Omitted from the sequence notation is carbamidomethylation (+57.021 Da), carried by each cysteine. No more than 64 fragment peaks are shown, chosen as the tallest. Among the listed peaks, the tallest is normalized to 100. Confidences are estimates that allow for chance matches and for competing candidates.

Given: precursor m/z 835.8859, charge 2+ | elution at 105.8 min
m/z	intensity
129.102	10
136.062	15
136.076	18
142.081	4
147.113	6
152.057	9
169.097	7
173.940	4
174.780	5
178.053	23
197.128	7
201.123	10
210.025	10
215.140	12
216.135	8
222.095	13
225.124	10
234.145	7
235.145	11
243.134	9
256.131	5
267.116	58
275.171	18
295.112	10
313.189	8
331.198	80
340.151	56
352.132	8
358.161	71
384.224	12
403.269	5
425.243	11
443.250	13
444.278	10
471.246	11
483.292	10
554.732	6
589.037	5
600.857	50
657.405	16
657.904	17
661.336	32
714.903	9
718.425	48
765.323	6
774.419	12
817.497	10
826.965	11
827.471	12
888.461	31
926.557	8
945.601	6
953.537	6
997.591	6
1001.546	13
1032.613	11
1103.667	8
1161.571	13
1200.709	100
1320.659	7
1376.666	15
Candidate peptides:
- MYGGTCINIGCIPSK 0.99
Modifications: only the fixed ones | Molecular formula: C70H115N19O22S3 | Explained intensity: 33% | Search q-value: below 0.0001 | Residues whose order the peaks leave open: M1-Y2, G4-T5, G10-C11
Peak identities:
147.113	y1
234.145	y2
331.198	y3
444.278	y4
661.336	y6
774.419	y7
888.461	y8
1001.546	y9
1161.571	y10
1376.666	y13
295.112	b2
352.132	b3
129.102	y1-H2O
216.135	y2-H2O
313.189	y3-H2O
267.116	a2
136.076	imm Y
Apparently also in the isolation window: EIDIPASKVPAFKAGK (2+, m/z 835.98): b2 243.134, y3 275.171, b3 358.161, y4 403.269, b4 471.246, y7 718.425, y8 817.497, b9 953.537, y10 1032.613, y12 1200.709

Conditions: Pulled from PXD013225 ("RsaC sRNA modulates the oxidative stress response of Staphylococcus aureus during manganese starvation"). Species: Staphylococcus aureus. Sample conditions: material: cytoplasmic proteins; method: label-free nanoLC-MS/MS. The proteins had been digested by trypsin.